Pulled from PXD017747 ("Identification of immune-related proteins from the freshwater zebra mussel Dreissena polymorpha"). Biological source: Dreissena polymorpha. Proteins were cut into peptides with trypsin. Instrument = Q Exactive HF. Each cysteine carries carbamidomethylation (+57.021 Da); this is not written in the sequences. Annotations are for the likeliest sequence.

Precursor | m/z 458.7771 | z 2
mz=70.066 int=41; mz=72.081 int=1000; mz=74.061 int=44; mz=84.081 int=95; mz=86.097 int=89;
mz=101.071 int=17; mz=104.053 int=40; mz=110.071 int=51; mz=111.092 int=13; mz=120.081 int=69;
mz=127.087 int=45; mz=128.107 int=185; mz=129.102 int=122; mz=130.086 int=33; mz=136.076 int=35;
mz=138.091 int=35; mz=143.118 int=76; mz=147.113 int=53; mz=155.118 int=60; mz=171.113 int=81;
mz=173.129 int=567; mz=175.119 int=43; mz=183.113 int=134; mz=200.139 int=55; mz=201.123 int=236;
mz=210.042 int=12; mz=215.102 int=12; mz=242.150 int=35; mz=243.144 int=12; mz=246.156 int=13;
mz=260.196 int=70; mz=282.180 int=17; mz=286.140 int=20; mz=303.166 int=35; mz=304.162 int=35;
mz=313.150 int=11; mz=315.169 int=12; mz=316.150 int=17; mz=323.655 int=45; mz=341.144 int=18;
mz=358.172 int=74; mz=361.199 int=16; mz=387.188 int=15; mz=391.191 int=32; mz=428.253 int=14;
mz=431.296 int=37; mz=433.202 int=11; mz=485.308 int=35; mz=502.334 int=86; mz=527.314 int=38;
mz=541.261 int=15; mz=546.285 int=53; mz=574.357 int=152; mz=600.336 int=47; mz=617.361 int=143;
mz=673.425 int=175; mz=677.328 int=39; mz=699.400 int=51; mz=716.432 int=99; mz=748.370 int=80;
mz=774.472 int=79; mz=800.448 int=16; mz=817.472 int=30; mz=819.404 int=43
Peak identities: y1 (147.113), y2 (260.196), y3 (431.296), y4 (502.334), y5 (617.361), y6 (716.432), y7 (817.472), b2 (201.123), y1-H2O (129.102), y1-NH3 (130.086), y4-NH3 (485.308), y5-NH3 (600.336), y6-NH3 (699.400), y7-NH3 (800.448), b2-H2O (183.113), b3-H2O (282.180), a2 (173.129), internal VD (215.102), internal AK[Carbamyl] (243.144), internal VDA (286.140), internal TVD (316.150), internal DAK[Carbamyl] (358.172), internal TVDA (387.188), V immonium (72.081), T immonium (74.061), K-NH3 immonium (84.081), L/I immonium (86.097)
What it could be:
* VTVDAK[Carbamyl]IK [strong, 90%]
Modifications: carbamylation on K6
Molecular formula: C40H73N11O13
Precursor error: +0.8 ppm
Cleavages seen: 7 of 7
Organism: Dreissena polymorpha
Neutral mass: 915.540 Da
Residues the ladder does not order: none